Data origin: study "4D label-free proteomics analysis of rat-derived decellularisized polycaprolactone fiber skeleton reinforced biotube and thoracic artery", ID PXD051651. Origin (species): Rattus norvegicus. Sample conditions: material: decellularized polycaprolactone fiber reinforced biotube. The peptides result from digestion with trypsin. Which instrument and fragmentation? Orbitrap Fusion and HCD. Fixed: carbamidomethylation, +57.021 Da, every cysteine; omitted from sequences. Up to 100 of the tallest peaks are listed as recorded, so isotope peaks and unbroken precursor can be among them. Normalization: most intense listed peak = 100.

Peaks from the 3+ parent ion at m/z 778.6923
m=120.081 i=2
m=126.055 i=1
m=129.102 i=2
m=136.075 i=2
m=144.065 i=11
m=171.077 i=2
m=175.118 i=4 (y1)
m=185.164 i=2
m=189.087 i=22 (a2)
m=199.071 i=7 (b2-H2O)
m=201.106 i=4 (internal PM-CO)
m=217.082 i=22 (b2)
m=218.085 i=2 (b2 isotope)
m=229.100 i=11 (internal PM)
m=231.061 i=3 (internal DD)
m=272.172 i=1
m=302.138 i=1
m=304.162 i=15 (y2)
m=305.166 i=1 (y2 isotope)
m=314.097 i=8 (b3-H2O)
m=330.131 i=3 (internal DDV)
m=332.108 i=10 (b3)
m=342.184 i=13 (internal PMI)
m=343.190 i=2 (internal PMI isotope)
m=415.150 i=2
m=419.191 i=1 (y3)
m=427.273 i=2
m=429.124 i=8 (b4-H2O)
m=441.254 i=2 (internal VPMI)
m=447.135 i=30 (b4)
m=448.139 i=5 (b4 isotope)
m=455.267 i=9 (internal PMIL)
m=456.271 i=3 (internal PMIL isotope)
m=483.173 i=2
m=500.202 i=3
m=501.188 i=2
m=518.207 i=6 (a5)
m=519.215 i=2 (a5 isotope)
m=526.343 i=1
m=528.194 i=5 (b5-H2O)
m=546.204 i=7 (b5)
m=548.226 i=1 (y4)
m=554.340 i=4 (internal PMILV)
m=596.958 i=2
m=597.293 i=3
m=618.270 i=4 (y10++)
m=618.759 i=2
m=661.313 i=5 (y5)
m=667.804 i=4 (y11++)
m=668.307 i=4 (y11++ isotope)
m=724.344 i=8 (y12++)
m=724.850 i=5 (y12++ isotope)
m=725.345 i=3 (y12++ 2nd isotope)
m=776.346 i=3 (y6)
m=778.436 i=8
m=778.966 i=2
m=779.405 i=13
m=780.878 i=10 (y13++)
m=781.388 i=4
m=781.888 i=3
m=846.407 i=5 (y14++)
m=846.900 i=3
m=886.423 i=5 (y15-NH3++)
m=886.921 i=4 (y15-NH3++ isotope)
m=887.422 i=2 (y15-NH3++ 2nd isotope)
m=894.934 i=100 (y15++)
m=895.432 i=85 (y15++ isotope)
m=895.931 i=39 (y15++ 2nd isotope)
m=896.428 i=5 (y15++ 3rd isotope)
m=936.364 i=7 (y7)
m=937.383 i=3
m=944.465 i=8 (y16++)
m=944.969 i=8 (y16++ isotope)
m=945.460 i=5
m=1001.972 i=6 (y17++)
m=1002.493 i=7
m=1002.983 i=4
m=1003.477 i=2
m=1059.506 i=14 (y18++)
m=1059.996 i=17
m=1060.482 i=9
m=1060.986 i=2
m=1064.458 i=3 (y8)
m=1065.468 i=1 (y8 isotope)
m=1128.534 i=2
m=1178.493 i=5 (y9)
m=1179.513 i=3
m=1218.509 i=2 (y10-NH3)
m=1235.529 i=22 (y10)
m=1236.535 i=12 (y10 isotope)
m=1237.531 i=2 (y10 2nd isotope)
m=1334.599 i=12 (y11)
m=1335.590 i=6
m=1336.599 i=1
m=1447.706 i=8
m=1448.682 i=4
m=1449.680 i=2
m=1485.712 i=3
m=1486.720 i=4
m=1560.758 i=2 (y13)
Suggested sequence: DTDDVPMILVGNKCDLEDER (high, 99%)
Modifications: only the fixed ones; Matched intensity: 79%; Backbone bonds with an ion: 18 of 19; Source protein: Ras-related protein Rap-1b (Rap1b, Q62636); Position in protein: 105-124; Residues whose order the peaks leave open: D1-T2